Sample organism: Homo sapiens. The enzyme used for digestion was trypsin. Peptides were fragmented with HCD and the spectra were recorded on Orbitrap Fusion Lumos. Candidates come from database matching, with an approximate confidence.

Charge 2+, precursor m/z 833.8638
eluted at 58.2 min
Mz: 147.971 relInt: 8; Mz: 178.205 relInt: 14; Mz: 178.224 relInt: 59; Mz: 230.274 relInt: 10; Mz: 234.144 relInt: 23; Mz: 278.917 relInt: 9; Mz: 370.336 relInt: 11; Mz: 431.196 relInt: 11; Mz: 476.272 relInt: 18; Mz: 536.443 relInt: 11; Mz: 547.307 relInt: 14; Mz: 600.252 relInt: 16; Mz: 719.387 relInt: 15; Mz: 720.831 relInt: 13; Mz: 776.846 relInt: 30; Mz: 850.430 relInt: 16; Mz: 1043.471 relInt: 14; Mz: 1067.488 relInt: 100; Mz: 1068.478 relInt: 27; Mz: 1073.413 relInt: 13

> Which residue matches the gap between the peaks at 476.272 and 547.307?
A gap of 71.035 fits alanine (A), residue mass 71.037.

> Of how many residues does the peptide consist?
14 residues long.

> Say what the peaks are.
| m/z | ion |
|---|---|
| 234.144 | y2 |
| 476.272 | y4 |
| 547.307 | y5 |
| 719.387 | y7 |
| 850.430 | y8 |
| 1067.488 | y10 |
| 720.831 | y12++ |
| 600.252 | b4 |

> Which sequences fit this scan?
(pyro)-QDMK(gg)GC(cam)MTAAEISK
Chance of being right: 0.99

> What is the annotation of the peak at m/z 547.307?
The peak at m/z 547.307 comes from y5, that is, the last 5 residues (AEISK), charge 1+.

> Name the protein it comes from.
ADP-ribosylation factor-like protein 5B (ARL5B, Q96KC2), residues 127 to 140.

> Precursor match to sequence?
-1.8 ppm, based on a calculated m/z of 833.8653.

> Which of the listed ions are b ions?
b4.